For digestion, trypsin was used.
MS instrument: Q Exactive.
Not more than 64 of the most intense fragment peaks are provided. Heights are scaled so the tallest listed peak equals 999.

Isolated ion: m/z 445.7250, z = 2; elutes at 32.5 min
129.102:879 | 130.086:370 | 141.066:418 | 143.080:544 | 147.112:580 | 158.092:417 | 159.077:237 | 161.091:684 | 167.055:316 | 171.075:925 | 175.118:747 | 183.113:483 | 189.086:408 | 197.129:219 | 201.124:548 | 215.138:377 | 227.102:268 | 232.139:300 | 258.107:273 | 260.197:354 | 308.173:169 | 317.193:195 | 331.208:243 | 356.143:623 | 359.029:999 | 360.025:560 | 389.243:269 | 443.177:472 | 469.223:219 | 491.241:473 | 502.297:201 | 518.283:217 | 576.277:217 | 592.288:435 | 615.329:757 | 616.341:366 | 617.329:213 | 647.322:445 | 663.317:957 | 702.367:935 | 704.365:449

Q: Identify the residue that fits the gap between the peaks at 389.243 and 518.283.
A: The difference is 129.040, which corresponds to glutamate (E), residue mass 129.043.

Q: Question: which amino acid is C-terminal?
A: Lysine (K).

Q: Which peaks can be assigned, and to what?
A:
y_1	147.112
y_2	260.197
y_3	389.243
y_4	518.283
y_5	615.329
y_5^2+	308.173
y_6	702.367
b_2	189.086
y_1-18	129.102
y_1-17	130.086
b_2-18	171.075
b_3-18	258.107
a_2	161.091
internal-PEE	356.143
internal-SPEE	443.177

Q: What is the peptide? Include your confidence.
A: STSPEEIK
Match confidence: 0.99

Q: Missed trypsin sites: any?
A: Missed sites: 0.

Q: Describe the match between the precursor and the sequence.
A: The calculated m/z equals 445.7269; accordingly, the error equals -4.3 ppm.

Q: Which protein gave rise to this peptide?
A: Collagen alpha-1(XIV) chain (Col14a1, A6HRH1), residues 142 to 149; the same sequence is also encoded elsewhere (other genes: 1).